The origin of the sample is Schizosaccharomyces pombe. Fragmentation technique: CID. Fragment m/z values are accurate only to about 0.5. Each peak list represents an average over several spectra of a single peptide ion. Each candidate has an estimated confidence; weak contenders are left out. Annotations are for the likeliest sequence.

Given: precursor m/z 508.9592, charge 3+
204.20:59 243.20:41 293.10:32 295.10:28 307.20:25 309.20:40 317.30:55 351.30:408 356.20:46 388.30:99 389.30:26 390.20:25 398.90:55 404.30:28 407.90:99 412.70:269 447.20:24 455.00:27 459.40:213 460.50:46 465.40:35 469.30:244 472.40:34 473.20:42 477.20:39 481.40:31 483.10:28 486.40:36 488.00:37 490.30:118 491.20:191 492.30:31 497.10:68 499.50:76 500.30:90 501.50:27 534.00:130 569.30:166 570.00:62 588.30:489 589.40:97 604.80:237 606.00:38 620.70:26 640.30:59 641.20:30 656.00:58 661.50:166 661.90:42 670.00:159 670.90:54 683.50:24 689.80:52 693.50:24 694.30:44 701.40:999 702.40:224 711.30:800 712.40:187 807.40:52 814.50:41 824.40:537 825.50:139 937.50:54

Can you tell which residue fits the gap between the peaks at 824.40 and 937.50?
The gap amounts to 113.10; the matching residue is leucine or isoleucine (L/I) at residue mass 113.08.

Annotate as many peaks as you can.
{"y7": 701.40, "b7": 711.30, "b8": 824.40, "y6": 588.30, "y7++": 351.30, "b8++": 412.70, "b9++": 469.30, "b12++": 604.80, "y7 isotope": 702.40, "y5": 459.40, "b7 isotope": 712.40, "b13++": 661.50, "b11++": 569.30, "b8 isotope": 825.50, "b10++": 534.00, "y4": 388.30, "y8++": 407.90, "y6 isotope": 589.40, "y10++": 500.30, "b6": 640.30, "y2": 204.20, "y3": 317.30, "b9": 937.50, "y5 isotope": 460.50, "b7++": 356.20, "y8": 814.50, "b6 isotope": 641.20, "y4 isotope": 389.30}

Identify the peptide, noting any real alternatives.
IPLSDNAIIEAALGK
Confidence: firm, 99%

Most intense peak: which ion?
Identity of m/z 701.40: y7 - the last 7 residues (IEAALGK), charge 1+.